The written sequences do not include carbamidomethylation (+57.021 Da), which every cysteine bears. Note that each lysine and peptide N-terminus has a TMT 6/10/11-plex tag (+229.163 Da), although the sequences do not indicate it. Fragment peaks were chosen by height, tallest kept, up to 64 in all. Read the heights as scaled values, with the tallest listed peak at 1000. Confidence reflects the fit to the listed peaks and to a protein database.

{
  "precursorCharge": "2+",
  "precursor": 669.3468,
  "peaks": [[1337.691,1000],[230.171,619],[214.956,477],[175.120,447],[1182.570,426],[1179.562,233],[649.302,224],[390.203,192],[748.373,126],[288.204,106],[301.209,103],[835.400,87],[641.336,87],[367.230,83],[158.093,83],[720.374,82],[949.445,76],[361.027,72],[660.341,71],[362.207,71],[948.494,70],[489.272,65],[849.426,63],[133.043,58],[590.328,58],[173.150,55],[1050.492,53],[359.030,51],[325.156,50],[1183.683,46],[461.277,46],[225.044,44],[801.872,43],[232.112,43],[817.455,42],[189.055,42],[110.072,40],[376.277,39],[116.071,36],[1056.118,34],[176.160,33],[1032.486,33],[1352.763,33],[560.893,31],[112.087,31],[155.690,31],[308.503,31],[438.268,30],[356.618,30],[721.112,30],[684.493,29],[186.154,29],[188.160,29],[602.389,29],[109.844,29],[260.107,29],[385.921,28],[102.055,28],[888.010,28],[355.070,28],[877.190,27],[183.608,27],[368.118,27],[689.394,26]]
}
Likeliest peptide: CVCVSNTIR 99%
Modifications: only the fixed ones | Elemental formula: C51[13C]4H97N16[15N]O17S2 | Explained intensity: 58% | Bond coverage: 8 of 8 | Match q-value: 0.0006 | Protein match: AT-rich interactive domain-containing protein 1A (ARID1A, O14497) | Location: 1981-1989 | Organism: Homo sapiens
Assigned peaks:
1337.691: parent
230.171: cleaved tag
175.120: y1
649.302: b3
390.203: b1
748.373: b4
288.204: y2
835.400: b5
158.093: y1-NH3
720.374: a4
949.445: b6
660.341: parent-H2O^2
362.207: a1
948.494: y8
489.272: b2
849.426: y7
133.043: immonium C(cam)
590.328: y5
1050.492: b7
461.277: a2
1032.486: b7-H2O
112.087: immonium R-NH3
689.394: y6

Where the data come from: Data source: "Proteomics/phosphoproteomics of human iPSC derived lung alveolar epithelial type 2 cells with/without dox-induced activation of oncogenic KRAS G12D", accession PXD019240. Organism of origin: Homo sapiens. The sample: strain: iPSC line with NKX2-1 GFP and SFTPC tdTomato reporters; material: iPSC-derived alveolar epithelial type 2 cells; genotype: doxycycline-inducible KRAS G12D in AAVS1; extract: whole proteome; tmt mix: doxycycline vs vehicle. The enzyme used for digestion was trypsin. Spectrometer: Q Exactive HF-X. Multiply charged fragments may be listed at their singly charged m/z, since the data were charge-deconvoluted.